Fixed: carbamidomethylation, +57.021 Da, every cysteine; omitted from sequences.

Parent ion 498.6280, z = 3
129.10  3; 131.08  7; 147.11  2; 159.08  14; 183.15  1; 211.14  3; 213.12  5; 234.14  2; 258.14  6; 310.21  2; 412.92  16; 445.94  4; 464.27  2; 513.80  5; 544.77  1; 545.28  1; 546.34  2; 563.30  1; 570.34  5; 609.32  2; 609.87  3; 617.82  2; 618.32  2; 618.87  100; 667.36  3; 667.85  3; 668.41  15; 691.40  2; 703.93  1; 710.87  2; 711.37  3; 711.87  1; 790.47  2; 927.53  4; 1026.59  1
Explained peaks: 147.11 [y(1)]; 234.14 [y(2)]; 563.30 [y(5)]; 691.40 [y(6)]; 790.47 [y(7)]; 927.53 [y(8)]; 464.27 [y(8)^2]; 1026.59 [y(9)]; 513.80 [y(9)^2]; 570.34 [y(10)^2]; 618.87 [y(11)^2]; 412.92 [y(11)^3]; 668.41 [y(12)^2]; 445.94 [y(12)^3]; 703.93 [y(13)^2]; 159.08 [b(2)]; 258.14 [b(3)]; 129.10 [y(1)-H2O]; 131.08 [a(2)]; 183.15 [internal-PL-CO]; 211.14 [internal-PL]; 310.21 [internal-VPL]; 546.34 [internal-PLVHV]
Candidate sequences:
1) SAVPLVHVKETVSK 0.99
Modified residues: none; Precursor mass error: +0.6 ppm; Share of listed intensity explained: 88%; Bonds covered: 11 of 13; Precursor neutral mass: 1492.862 Da; Residues the ladder does not order: E10-V12

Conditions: Fragmentation method: HCD. Source: synthetic peptides.